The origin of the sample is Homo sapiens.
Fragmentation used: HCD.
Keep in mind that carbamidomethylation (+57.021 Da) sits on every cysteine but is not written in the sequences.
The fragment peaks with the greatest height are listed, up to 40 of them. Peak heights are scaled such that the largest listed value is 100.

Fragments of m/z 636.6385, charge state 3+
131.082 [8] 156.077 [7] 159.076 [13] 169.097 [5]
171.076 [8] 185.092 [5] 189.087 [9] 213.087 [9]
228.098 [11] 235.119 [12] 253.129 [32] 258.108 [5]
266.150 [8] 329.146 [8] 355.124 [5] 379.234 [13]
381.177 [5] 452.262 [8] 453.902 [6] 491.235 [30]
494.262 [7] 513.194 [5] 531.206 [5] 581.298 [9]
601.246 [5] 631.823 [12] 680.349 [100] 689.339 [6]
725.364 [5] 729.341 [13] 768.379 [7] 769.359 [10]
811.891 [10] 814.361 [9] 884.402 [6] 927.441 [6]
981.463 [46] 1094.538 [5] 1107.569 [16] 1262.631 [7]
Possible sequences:
1. ASSTSDPPALPDSTEAKPH (prob. 99%)
PTMs: none
Elemental formula: C80H126N22O32
Error: +1.5 ppm
Explained intensity: 80%
Species: Homo sapiens
Observed mass: 1906.894 Da
Fragment ions: 156.077 y1, 253.129 y2, 452.262 y4, 884.402 y8, 981.463 y9, 491.235 y9++, 1094.538 y10, 1262.631 y12, 631.823 y12++, 680.349 y13++, 159.076 b2, 814.361 b9, 927.441 b10, 235.119 y2-H2O, 228.098 b3-H2O, 329.146 b4-H2O, 531.206 b6-H2O, 131.082 a2, 169.097 int PA, 171.076 int ST-H2O, 185.092 int DP-CO, 189.087 int ST, 213.087 int DP, 266.150 int PPA, 379.234 int PPAL, 381.177 int DPPA, 494.262 int PALPD, 601.246 int PDSTEA